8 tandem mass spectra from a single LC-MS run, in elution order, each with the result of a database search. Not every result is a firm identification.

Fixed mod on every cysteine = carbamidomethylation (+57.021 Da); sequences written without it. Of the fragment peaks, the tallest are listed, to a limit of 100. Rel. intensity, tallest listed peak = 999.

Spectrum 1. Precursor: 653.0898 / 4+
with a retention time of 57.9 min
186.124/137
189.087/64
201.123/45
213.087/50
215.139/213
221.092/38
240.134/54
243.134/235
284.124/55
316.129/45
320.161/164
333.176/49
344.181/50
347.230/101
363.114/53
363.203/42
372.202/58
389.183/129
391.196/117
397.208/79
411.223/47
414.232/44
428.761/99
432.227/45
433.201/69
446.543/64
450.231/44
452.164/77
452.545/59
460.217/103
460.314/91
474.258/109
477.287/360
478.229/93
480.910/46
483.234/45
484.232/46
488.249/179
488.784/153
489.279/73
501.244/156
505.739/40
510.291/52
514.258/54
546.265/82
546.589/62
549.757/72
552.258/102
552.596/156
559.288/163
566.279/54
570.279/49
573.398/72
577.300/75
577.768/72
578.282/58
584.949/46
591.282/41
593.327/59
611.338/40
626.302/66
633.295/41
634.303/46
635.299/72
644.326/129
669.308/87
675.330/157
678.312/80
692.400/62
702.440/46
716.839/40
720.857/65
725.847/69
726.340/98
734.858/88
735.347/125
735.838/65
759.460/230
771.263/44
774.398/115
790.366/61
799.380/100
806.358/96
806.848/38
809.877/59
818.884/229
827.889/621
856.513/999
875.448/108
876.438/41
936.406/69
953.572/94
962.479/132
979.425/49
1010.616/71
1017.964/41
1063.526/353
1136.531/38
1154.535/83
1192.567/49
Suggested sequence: GKWEPHTGHHTSLEGPPGEILTVK via the M+2 peak
Conf.: confident
Precursor neutral mass: 2608.330 Da (M+2 peak)
Stretches of unproven order: G1-K2, P5-H6, T7-S12, T22-K24
Assignments: [(186.124, "b2"), (189.087, "int(TS)"), (201.123, "int(SL)"), (215.139, "int(LT)"), (243.134, "int(LE)"), (284.124, "int(EGP)"), (316.129, "int(WE)"), (347.230, "y3"), (372.202, "b3"), (397.208, "int(LEGP)"), (428.761, "y8++"), (452.545, "b12+++"), (460.314, "y4"), (477.287, "y9++"), (483.234, "b4-H2O"), (501.244, "b4"), (510.291, "int(PGEIL)"), (552.258, "b15+++"), (552.596, "b15+++ iso1"), (573.398, "y5"), (611.338, "int(PGEILT)"), (669.308, "b12-H2O++"), (678.312, "b12++"), (702.440, "y6"), (725.847, "b13-H2O++"), (726.340, "b13-NH3++"), (734.858, "b13++"), (735.347, "b6"), (759.460, "y7"), (790.366, "b14-H2O++"), (799.380, "b14++"), (818.884, "b15-H2O++"), (827.889, "b15++"), (856.513, "y8"), (953.572, "y9"), (1017.964, "b19++")]

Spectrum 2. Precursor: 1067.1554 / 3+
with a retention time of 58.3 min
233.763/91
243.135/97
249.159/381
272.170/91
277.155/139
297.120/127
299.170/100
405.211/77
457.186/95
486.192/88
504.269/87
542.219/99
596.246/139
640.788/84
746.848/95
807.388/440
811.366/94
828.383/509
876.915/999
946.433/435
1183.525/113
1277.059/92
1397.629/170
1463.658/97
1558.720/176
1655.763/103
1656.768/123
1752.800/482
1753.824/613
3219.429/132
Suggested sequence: LYQGQGGQGGEGGAGGAPPPEEEKPTEDKDEL via the M+2 peak
Conf.: likely
Lower-ranked matches: LYQGQ(deam)GGQGGEGGAGGAPPPEEEKPTEDKDEL via the M+1 peak (unlikely); LYQGQGGQ(deam)GGEGGAGGAPPPEEEKPTEDKDEL via the M+1 peak (unlikely)
Taxon: Nematostella vectensis
Precursor neutral mass: 3198.444 Da (M+2 peak)
Assignments, assuming the first: [(243.135, "y2-H2O"), (249.159, "a2"), (277.155, "b2"), (405.211, "b3"), (504.269, "y4"), (828.383, "y14++"), (876.915, "y15++"), (946.433, "b10"), (1183.525, "y24++"), (1558.720, "y13"), (1655.763, "y14"), (1656.768, "y14 iso1"), (1752.800, "y15")]

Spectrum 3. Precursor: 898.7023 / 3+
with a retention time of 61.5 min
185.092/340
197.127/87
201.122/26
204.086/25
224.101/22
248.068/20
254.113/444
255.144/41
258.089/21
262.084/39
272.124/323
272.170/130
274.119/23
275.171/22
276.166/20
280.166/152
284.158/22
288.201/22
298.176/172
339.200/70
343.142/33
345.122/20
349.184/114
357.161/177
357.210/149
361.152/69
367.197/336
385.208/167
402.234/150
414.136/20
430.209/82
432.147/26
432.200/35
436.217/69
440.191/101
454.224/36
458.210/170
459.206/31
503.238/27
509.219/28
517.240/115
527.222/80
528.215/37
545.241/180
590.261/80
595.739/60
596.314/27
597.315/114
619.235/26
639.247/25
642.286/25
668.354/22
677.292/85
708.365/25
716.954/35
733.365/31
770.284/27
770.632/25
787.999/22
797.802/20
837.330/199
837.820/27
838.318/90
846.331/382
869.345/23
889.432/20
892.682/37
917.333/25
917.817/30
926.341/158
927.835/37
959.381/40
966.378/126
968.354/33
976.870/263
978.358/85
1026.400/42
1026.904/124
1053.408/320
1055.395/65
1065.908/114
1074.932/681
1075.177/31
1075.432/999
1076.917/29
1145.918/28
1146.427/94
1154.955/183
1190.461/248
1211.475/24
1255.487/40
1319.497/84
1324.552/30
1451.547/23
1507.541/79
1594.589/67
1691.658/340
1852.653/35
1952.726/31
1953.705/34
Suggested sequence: SPSLCPVTCPSGMEHSECSSACPR via the M+1 peak
Conf.: confident
Precursor neutral mass: 2693.085 Da (M+1 peak)
Stretches of unproven order: S1-P2, S11-M13, P23-R24
Assignments: [(185.092, "b2"), (197.127, "int(PV)"), (201.122, "int(SL)"), (248.068, "int(CS)"), (254.113, "b3-H2O"), (255.144, "y2-NH3"), (258.089, "int(CP)"), (262.084, "int(TC)"), (272.124, "b3"), (272.170, "y2"), (274.119, "int(LC)"), (280.166, "int(PSL-H2O)"), (298.176, "int(PSL)"), (343.142, "int(SLC-H2O)"), (345.122, "int(CPS)"), (357.161, "int(CPV)"), (357.210, "a4"), (361.152, "int(SLC)"), (367.197, "b4-H2O"), (385.208, "b4"), (432.200, "y3"), (503.238, "y4"), (517.240, "a5"), (527.222, "b5-H2O"), (545.241, "b5"), (590.261, "y5"), (595.739, "y10++"), (642.286, "b6"), (677.292, "y6"), (797.802, "y14++"), (837.330, "y7"), (837.820, "y15-NH3++"), (838.318, "y15-NH3++ iso1"), (846.331, "y15++"), (892.682, "precursor-NH3+++"), (917.333, "y16-H2O++"), (917.817, "y16-NH3++"), (926.341, "y16++"), (966.378, "y8"), (968.354, "y17-NH3++"), (976.870, "y17++"), (1026.400, "y18++"), (1026.904, "y18++ iso1"), (1053.408, "y9"), (1065.908, "y19-H2O++"), (1074.932, "y19++"), (1075.432, "y19++ iso1"), (1146.427, "y20-NH3++"), (1154.955, "y20++"), (1190.461, "y10"), (1211.475, "b22++"), (1319.497, "y11"), (1594.589, "y14"), (1691.658, "y15"), (1952.726, "y17")]

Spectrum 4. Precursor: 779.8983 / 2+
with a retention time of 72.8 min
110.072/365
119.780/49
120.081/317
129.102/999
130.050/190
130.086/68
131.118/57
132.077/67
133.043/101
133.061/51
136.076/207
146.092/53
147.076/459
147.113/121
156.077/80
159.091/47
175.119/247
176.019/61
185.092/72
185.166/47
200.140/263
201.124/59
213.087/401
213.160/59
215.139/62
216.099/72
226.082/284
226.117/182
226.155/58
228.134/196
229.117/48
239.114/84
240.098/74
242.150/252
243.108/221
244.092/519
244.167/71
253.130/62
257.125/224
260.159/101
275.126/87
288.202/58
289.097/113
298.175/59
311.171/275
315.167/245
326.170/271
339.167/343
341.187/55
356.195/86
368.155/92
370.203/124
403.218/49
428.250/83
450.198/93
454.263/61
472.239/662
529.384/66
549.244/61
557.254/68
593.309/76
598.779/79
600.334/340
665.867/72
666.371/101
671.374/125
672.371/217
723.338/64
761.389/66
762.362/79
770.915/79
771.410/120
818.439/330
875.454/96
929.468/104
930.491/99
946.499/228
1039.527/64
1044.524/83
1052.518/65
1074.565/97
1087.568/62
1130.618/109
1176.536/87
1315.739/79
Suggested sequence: ENLQQQFAKPDIQ
Conf.: confident
Taxon: Nematostella vectensis
Precursor neutral mass: 1557.782 Da
Stretches of unproven order: E1-N2, L3-Q4, P10-D11
Assignments: [(120.081, "imm(F)"), (130.050, "y1-NH3"), (147.076, "y1"), (216.099, "a2"), (226.082, "b2-H2O"), (242.150, "y2-H2O"), (244.092, "b2"), (260.159, "y2"), (326.170, "int(PDI)"), (339.167, "b3-H2O"), (356.195, "int(NLQ)"), (454.263, "int(KPDI)"), (472.239, "y4"), (600.334, "y5"), (671.374, "y6"), (723.338, "b6-H2O"), (818.439, "y7"), (929.468, "y8-NH3"), (946.499, "y8"), (1074.565, "y9"), (1087.568, "b9")]

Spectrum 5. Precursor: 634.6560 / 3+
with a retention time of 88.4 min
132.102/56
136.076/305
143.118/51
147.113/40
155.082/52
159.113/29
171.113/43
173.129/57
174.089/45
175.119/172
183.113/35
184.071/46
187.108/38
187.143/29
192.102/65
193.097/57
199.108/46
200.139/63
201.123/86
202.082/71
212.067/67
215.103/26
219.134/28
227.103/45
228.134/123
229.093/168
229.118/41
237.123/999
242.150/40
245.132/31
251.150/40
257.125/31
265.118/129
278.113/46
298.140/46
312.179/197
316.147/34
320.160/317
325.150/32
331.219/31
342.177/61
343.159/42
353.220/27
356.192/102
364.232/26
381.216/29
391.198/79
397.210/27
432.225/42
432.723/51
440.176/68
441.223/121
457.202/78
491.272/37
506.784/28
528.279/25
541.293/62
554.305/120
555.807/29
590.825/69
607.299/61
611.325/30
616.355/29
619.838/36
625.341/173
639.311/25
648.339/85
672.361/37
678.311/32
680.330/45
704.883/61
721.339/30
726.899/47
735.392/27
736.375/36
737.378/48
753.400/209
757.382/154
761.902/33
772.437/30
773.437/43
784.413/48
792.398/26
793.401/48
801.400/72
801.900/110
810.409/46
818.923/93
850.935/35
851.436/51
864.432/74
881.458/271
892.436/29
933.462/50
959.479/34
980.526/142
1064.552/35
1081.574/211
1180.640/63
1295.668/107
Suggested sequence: TYNNLDVTVQQALEHR via the M+1 peak
Conf.: confident
Taxon: Nematostella vectensis
Precursor neutral mass: 1900.946 Da (M+1 peak)
Stretches of unproven order: T1-Y2
Assignments: [(136.076, "imm(Y)"), (173.129, "int(VT-CO)"), (175.119, "y1"), (183.113, "int(VT-H2O)"), (187.108, "int(DV-CO)"), (200.139, "int(NL-CO)"), (201.123, "int(VT)"), (215.103, "int(DV)"), (228.134, "int(NL)"), (229.093, "int(NN)"), (229.118, "int(LD)"), (237.123, "a2"), (257.125, "int(QQ)"), (265.118, "b2"), (278.113, "int(YN)"), (312.179, "y2"), (342.177, "int(NNL)"), (343.159, "int(NLD)"), (356.192, "int(VQQ)"), (432.225, "y7-H2O++"), (432.723, "y7-NH3++"), (441.223, "y3"), (457.202, "int(NNLD)"), (541.293, "y9++"), (554.305, "y4"), (590.825, "y10++"), (625.341, "y5"), (648.339, "y11++"), (704.883, "y12++"), (735.392, "y6-H2O"), (736.375, "y6-NH3"), (737.378, "y6-NH3 iso1"), (753.400, "y6"), (761.902, "y13++"), (810.409, "y14-NH3++"), (818.923, "y14++"), (864.432, "y7-NH3"), (881.458, "y7"), (980.526, "y8"), (1064.552, "y9-NH3"), (1081.574, "y9"), (1180.640, "y10"), (1295.668, "y11")]

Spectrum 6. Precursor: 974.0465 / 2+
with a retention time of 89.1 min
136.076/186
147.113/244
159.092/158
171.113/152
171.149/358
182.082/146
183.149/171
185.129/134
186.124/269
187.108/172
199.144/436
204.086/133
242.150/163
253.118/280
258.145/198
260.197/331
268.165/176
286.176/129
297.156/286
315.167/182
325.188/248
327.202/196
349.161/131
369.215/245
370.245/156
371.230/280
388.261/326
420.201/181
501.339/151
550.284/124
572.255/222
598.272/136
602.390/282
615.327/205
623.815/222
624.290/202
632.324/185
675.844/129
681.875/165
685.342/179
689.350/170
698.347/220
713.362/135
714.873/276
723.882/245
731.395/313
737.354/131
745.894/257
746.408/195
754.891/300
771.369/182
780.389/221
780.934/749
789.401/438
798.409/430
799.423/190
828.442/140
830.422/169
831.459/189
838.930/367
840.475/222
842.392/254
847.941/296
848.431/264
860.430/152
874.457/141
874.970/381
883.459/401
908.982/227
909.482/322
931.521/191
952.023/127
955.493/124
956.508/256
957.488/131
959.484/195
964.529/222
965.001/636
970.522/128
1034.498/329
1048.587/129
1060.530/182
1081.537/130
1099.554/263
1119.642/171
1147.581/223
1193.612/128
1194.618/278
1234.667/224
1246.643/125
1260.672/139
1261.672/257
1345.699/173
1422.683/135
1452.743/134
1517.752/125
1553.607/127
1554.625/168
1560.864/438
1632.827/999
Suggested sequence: VVSTPTKDAAEFVTIQLK
Conf.: confident
Taxon: Nematostella vectensis
Precursor neutral mass: 1946.078 Da
Stretches of unproven order: P5-T6
Assignments: [(147.113, "y1"), (171.149, "a2"), (199.144, "b2"), (260.197, "y2"), (268.165, "b3-H2O"), (286.176, "b3"), (315.167, "int(KDA)"), (327.202, "int(PTK)"), (369.215, "b4-H2O"), (370.245, "y3-H2O"), (371.230, "y3-NH3"), (388.261, "y3"), (501.339, "y4"), (550.284, "b11++"), (602.390, "y5"), (623.815, "b12++"), (681.875, "y12++"), (714.873, "b14-H2O++"), (723.882, "b14++"), (780.934, "y14++"), (828.442, "b8"), (831.459, "y15++"), (874.970, "y16++"), (970.522, "b10"), (1048.587, "y9"), (1081.537, "b11-H2O"), (1099.554, "b11"), (1119.642, "y10"), (1234.667, "y11"), (1246.643, "b12"), (1345.699, "b13"), (1560.864, "y14")]

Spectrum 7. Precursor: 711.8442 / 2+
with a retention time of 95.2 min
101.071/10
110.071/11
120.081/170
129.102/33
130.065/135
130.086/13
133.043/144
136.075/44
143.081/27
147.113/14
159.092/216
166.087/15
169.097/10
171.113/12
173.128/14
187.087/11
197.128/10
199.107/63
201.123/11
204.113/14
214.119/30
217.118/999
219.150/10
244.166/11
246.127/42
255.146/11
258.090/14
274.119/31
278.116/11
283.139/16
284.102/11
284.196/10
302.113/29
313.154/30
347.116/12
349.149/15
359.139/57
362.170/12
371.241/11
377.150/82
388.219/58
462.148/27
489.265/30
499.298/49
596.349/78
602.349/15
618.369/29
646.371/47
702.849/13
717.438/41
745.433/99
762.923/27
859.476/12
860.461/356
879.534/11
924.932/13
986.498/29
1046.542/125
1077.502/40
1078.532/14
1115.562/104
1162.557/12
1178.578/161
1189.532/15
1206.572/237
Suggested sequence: RTIQFVDWCPT
Conf.: confident
Precursor neutral mass: 1421.674 Da
Stretches of unproven order: R1-I3, P10-T11
Assignments: [(101.071, "imm(Q)"), (120.081, "imm(F)"), (133.043, "imm(C(cam))"), (159.092, "imm(W)"), (199.107, "y2-H2O"), (217.118, "y2"), (258.090, "int(CP)"), (274.119, "int(DW-CO)"), (302.113, "int(DW)"), (347.116, "int(WC)"), (359.139, "y3-H2O"), (362.170, "int(FVD)"), (371.241, "b3"), (377.150, "y3"), (462.148, "int(DWC)"), (499.298, "b4"), (618.369, "a5"), (646.371, "b5"), (717.438, "a6"), (745.433, "b6"), (860.461, "b7"), (1046.542, "b8"), (1178.578, "a9"), (1206.572, "b9")]

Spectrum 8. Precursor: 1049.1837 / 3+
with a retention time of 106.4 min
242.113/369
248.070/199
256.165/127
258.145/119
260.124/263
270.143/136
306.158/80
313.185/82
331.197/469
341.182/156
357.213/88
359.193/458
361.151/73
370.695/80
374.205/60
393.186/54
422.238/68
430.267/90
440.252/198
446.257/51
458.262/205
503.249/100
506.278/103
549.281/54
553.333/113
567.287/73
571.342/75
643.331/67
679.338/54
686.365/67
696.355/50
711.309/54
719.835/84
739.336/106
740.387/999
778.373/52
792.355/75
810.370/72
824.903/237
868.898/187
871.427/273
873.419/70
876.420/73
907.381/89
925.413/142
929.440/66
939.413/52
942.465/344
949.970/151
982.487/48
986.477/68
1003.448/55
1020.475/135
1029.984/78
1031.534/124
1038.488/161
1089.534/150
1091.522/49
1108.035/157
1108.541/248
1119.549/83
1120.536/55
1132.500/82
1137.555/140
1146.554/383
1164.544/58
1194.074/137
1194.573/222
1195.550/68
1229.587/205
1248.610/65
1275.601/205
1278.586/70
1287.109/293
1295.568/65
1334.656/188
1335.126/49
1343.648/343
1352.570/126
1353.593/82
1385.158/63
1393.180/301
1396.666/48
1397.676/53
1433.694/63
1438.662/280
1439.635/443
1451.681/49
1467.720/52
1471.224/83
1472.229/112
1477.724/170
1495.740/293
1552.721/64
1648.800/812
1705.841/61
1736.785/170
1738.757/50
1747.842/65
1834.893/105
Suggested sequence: TTGVVLDAGDGVSHSVPIYEGFAMPHSIMR via the M+2 peak
Conf.: confident
Taxon: Nematostella vectensis
Precursor neutral mass: 3144.529 Da (M+2 peak)
Stretches of unproven order: G9-D10, S13-H14, P17-I18, S27-I28, M29-R30
Assignments: [(242.113, "b3-H2O"), (256.165, "int(GVV)"), (258.145, "int(TGV)"), (260.124, "b3"), (306.158, "y2"), (331.197, "a4"), (341.182, "b4-H2O"), (357.213, "int(TGVV)"), (359.193, "b4"), (370.695, "y6++"), (374.205, "int(PIY)"), (430.267, "a5"), (440.252, "b5-H2O"), (458.262, "b5"), (503.249, "int(PIYE)"), (506.278, "y4"), (553.333, "b6-H2O"), (571.342, "b6"), (643.331, "y5"), (686.365, "b7"), (719.835, "y12++"), (740.387, "y6"), (824.903, "y14++"), (871.427, "y7"), (942.465, "y8"), (986.477, "b11"), (1029.984, "y18++"), (1089.534, "y9"), (1108.035, "y20++"), (1108.541, "y20++ iso1"), (1146.554, "y10"), (1194.074, "y22++"), (1194.573, "y22++ iso1"), (1229.587, "y23++"), (1275.601, "y11"), (1278.586, "y24-NH3++"), (1287.109, "y24++"), (1334.656, "y25-H2O++"), (1335.126, "y25-NH3++"), (1343.648, "y25++"), (1393.180, "y26++"), (1396.666, "b15"), (1397.676, "b15 iso1"), (1433.694, "y27-H2O++"), (1438.662, "y12"), (1471.224, "y28++"), (1477.724, "b16-H2O"), (1495.740, "b16"), (1648.800, "y14"), (1747.842, "y15"), (1834.893, "y16")]

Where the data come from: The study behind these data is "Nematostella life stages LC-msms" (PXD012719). The sample material stems from Nematostella vectensis. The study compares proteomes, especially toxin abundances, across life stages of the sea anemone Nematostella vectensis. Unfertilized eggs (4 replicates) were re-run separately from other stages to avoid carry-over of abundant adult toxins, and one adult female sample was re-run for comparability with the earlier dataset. Protease for the digest: trypsin. The fragmentation method was HCD, and the measurements were made on Q Exactive.